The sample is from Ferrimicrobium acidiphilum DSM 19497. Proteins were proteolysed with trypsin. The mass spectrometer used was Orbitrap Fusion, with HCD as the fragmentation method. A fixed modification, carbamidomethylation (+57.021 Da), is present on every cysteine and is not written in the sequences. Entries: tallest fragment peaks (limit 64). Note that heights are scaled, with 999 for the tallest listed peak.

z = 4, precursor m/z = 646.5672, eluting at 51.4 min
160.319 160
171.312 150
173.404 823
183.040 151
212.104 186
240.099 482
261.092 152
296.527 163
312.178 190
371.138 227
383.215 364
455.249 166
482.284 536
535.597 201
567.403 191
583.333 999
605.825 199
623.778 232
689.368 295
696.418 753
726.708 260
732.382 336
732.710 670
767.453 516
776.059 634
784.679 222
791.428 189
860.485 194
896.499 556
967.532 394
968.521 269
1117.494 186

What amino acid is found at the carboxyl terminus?
Arginine, i.e. R.

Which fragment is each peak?
312.178 [y2], 383.215 [y3], 482.284 [y4], 583.333 [y5], 696.418 [y6], 767.453 [y7], 896.499 [y8], 967.532 [y9], 791.428 [y15^2], 689.368 [y19^3], 732.382 [y20^3], 776.059 [y21^3], 240.099 [b2-18], 371.138 [b3-18], 261.092 [int ME], 732.710 [y20^3 iso1]

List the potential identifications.
EQMEEAFHSLATELAQ[+0.9840]ALTVAHR
Probability: 99%
Alternatives: none

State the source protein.
Histidinol dehydrogenase (hisD, A0A0D8FRQ7), residues 79 to 101.

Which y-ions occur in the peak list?
y2, y3, y4, y5, y6, y7, y8, y9, y15, y19, y20 and y21.

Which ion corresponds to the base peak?
The signal at m/z 583.333 corresponds to y5, namely the last 5 residues (TVAHR), charge 1+.

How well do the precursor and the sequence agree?
Calc. m/z 646.5682, error -1.5 ppm.